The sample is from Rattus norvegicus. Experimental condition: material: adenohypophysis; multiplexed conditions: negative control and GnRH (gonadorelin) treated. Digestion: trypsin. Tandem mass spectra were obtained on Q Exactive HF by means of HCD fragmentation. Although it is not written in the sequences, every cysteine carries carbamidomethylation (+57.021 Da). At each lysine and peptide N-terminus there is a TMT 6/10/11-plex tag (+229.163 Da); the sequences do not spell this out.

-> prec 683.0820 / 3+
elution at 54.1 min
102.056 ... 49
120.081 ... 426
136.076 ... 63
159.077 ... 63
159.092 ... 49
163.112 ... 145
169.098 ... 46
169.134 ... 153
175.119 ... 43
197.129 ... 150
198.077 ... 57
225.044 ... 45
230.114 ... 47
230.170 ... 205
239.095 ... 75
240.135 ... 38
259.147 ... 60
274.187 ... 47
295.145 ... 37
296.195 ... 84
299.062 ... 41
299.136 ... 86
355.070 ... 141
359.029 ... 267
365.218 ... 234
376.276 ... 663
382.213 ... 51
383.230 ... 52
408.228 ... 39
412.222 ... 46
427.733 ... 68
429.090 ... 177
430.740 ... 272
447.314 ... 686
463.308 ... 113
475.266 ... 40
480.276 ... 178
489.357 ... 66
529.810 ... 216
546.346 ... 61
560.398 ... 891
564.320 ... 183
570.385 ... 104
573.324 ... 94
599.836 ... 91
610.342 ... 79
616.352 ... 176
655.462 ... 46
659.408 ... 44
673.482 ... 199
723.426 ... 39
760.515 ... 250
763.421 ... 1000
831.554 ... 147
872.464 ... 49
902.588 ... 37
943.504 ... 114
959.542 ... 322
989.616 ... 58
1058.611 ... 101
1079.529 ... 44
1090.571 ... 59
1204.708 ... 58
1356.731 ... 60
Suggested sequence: ADSLFPVVSAASIIAK
Assignment confidence: 0.99
Elemental formula: C89[13C]8H161N19[15N]2O26
Theoretical neutral mass: 2046.2131 Da
Mass error: +5.4 ppm
Intensity explained: 60%
Backbone bonds with an ion: 11 of 15
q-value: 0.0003
Assignments: 120.081 is immonium F; 159.077 is int(SA); 169.134 is int(PV-CO); 197.129 is int(PV); 230.114 is int(SAA); 230.170 is whole tag; 296.195 is int(PVV); 376.276 is y1; 383.230 is int(PVVS); 447.314 is y2; 560.398 is y3; 616.352 is b4; 673.482 is y4; 760.515 is y5; 763.421 is b5; 831.554 is y6; 902.588 is y7; 959.542 is b7; 989.616 is y8; 1058.611 is b8; 1356.731 is b12-H2O